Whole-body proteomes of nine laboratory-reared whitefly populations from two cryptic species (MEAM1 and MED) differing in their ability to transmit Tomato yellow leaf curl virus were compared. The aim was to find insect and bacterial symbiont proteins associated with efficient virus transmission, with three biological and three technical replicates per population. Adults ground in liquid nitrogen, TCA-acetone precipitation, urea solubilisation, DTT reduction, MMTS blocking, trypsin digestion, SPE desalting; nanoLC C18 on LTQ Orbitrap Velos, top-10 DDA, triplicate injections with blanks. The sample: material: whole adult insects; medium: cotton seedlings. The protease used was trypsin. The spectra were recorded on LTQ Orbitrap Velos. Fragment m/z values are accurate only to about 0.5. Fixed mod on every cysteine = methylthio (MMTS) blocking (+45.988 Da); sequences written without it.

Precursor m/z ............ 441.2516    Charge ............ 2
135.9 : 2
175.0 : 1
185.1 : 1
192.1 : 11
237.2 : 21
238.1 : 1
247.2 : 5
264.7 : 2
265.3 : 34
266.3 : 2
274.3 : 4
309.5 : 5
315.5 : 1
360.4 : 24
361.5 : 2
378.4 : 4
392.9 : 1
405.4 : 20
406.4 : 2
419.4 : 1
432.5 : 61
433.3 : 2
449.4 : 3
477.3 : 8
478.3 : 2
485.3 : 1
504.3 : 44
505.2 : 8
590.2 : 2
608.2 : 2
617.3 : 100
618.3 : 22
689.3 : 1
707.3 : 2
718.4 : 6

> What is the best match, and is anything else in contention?
1. YTIVMVR | 99%

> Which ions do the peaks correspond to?
237.2	a2
247.2	b2-H2O
265.3	b2
274.3	y2
309.5	y5++
378.4	b3
405.4	y3
406.4	y3 M+1
432.5	prec-H2O++
449.4	a4
477.3	b4
478.3	b4 M+1
504.3	y4
505.2	y4 M+1
608.2	b5
617.3	y5
618.3	y5 M+1
718.4	y6

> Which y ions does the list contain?
y2, y3, y4, y5 and y6.

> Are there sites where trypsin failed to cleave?
No missed cleavages.

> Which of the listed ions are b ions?
b2, b3, b4 and b5.